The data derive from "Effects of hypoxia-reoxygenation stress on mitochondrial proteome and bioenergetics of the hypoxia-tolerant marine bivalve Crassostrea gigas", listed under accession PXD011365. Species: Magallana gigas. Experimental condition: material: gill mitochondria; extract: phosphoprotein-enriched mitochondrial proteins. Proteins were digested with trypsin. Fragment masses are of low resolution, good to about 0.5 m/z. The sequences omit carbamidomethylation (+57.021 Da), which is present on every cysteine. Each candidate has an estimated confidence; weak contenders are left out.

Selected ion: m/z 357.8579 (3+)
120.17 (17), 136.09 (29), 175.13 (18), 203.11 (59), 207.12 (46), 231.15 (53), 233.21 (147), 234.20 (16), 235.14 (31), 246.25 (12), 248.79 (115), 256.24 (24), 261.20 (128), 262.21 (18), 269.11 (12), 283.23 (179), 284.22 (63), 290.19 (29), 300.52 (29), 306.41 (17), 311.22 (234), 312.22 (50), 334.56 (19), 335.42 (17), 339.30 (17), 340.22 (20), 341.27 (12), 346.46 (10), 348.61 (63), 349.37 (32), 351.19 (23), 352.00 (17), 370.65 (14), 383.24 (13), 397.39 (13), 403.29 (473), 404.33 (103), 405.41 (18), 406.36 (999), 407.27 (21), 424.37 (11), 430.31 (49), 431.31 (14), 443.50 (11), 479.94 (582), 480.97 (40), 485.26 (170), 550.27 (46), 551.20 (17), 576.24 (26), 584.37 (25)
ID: IFAEDLHAR (99%)
Modifications: none
Formula: C48H74N14O14
Calculated monoisotopic mass: 1070.5509 Da
Error: +0.9 ppm
Bond coverage: 4 of 8
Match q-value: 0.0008
Marked peaks:
120.17 17 ?
136.09 29 ?
175.13 18 ?
203.11 59 ?
207.12 46 ?
231.15 53 b4^2
233.21 147 a2
234.20 16 ?
235.14 31 ?
246.25 12 ?
248.79 115 y4^2
256.24 24 ?
261.20 128 b2
262.21 18 ?
269.11 12 ?
283.23 179 ?
284.22 63 ?
290.19 29 ?
300.52 29 ?
306.41 17 ?
311.22 234 ?
312.22 50 ?
334.56 19 ?
335.42 17 ?
339.30 17 ?
340.22 20 ?
341.27 12 ?
346.46 10 ?
348.61 63 ?
349.37 32 ?
351.19 23 ?
352.00 17 ?
370.65 14 ?
383.24 13 ?
397.39 13 ?
403.29 473 ?
404.33 103 ?
405.41 18 ?
406.36 999 y7^2
407.27 21 ?
424.37 11 ?
430.31 49 ?
431.31 14 ?
443.50 11 ?
479.94 582 y8^2
480.97 40 ?
485.26 170 ?
550.27 46 ?
551.20 17 ?
576.24 26 b5
584.37 25 ?